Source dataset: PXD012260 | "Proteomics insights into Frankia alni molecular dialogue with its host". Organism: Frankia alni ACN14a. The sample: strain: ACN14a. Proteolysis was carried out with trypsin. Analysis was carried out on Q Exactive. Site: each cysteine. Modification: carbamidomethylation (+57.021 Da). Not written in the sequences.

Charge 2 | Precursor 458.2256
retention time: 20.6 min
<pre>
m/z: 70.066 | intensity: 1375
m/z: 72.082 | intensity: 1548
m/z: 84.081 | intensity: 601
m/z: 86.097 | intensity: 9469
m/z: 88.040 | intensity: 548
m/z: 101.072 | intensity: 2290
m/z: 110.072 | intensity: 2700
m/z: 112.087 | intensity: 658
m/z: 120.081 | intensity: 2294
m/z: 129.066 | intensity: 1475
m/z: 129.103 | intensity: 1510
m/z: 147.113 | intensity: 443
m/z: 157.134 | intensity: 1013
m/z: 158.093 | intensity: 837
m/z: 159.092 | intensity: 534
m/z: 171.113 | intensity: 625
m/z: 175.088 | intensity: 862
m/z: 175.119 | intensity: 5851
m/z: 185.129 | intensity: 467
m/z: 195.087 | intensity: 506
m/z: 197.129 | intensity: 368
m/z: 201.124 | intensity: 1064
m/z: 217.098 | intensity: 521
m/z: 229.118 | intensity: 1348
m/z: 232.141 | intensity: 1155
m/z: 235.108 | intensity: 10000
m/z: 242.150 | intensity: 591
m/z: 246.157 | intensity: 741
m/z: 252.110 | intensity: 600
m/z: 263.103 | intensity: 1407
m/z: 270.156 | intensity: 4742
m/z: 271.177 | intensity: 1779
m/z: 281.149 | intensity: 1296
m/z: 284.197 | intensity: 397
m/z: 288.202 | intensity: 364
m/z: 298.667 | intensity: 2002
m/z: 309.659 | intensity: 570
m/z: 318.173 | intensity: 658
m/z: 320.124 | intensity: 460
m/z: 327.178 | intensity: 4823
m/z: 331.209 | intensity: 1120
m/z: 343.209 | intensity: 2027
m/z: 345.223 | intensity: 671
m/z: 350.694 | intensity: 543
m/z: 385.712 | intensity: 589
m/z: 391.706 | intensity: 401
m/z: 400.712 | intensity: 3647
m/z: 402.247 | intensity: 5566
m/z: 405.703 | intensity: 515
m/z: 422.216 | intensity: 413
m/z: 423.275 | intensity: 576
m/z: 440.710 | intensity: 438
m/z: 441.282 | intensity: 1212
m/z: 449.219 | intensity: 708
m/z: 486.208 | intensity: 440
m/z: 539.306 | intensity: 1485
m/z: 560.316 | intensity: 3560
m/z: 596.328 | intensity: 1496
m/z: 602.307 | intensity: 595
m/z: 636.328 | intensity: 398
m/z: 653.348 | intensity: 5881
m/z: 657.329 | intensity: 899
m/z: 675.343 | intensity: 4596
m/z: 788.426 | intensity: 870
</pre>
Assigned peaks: 175.12 -> y1, 232.14 -> y2, 345.22 -> y3, 402.25 -> y4, 539.31 -> y5, 270.16 -> y5^2, 596.33 -> y6, 298.67 -> y6^2, 653.35 -> y7, 327.18 -> y7^2, 400.71 -> y8^2, 263.10 -> b2, 320.12 -> b3, 158.09 -> y1-NH3, 636.33 -> y7-NH3, 88.04 -> a1, 235.11 -> a2, 449.22 -> prec-H2O^2, 171.11 -> GI internal, 195.09 -> GH internal, 252.11 -> GGH internal, 86.10 -> imm L/I, 110.07 -> imm H, 112.09 -> imm R-NH3, 120.08 -> imm F
Peptide matches:
- DFGGHGIGR, probability 0.99
Modifications: none
Calculated mass: 914.4359 Da
Precursor error: +0.9 ppm
Matched intensity: 63%
Cleavages seen: 8 of 8
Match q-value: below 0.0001
From protein: Methionine aminopeptidase (map, Q0RJD0)
Organism: Frankia alni
Stretches of unproven order: none
Further peaks fit a co-eluting peptide: GALDTQGVR [z=2] - 129.07 -> b2, 242.15 -> b3, 331.21 -> y3, 560.32 -> y5, 675.34 -> y6, 788.43 -> y7